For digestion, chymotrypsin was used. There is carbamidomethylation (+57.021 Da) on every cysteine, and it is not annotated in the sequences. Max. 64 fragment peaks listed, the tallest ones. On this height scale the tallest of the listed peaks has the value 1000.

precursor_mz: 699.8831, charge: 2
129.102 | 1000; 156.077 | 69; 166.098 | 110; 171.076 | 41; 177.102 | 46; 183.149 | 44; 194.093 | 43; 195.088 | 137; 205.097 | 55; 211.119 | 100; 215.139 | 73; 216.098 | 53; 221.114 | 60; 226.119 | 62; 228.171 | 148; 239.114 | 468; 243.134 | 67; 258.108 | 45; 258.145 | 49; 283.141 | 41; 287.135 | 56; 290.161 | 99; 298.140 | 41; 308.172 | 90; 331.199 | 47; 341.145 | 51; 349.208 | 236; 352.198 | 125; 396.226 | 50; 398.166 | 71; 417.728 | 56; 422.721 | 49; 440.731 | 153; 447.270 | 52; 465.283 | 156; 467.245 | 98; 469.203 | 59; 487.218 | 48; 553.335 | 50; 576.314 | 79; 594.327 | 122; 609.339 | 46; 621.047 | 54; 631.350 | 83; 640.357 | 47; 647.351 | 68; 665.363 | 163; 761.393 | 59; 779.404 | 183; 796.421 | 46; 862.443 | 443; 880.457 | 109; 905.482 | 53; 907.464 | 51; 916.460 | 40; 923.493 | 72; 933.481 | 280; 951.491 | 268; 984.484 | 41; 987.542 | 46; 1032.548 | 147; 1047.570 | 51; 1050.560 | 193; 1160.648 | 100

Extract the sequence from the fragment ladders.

The uncharged mass of the precursor at m/z 699.8831 (2+) is 1397.752 Da.

The y ions, taken from the C-terminus, build up from water plus a proton (19.018):
y2 221.114: +202.096 = a gap, perhaps A + M, or T + T
y3 349.208: +128.094 = K
y(n) 1047.570: +698.362 = an open gap
y(n) 1160.648: +113.078 = L/I
Going from the last y ion to the whole peptide (MH+): 238.11 = a gap, perhaps H + T

b series, reading in from the N-terminus, initial value a proton (1.007):
b2 239.114: +238.107 = a gap, perhaps H + T
b3 352.198: +113.084 = L/I
b4 465.283: +113.085 = L/I
b5 594.327: +129.044 = E
b6 665.363: +71.036 = A
b7 779.404: +114.041 = N
b8 880.457: +101.053 = T
b9 951.491: +71.034 = A
b10 1050.560: +99.069 = V
From the end of the b ladder to the whole peptide (MH+, less water): 330.19 = an open gap

Combined: [gap 238.107]LLEANTAVK[gap 202.096]. These steps give only the mass of each gap. Read L as L or I.

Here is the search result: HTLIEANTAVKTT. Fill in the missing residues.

The gap of 238.107 is HT, calculated 238.107.
The gap of 202.096 is TT, calculated 202.095.
Whole peptide: calculated 1397.751 Da, measured 1397.752.

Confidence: 99%
Marked peaks: 211.119 a2; 215.139 internal-TL; 216.098 internal-NT; 221.114 y2; 228.171 internal-VK; 239.114 b2; 243.134 internal-IE; 287.135 internal-ANT; 331.199 y3-18; 349.208 y3; 352.198 b3; 440.731 b8^2+; 447.270 b4-18; 465.283 b4; 467.245 b9-18^2+; 576.314 b5-18; 594.327 b5; 631.350 y12^2+; 640.357 b12^2+; 647.351 b6-18; 665.363 b6; 761.393 b7-18; 779.404 b7; 862.443 b8-18; 880.457 b8; 923.493 a9; 933.481 b9-18; 951.491 b9; 1032.548 b10-18; 1047.570 y10; 1050.560 b10; 1160.648 y11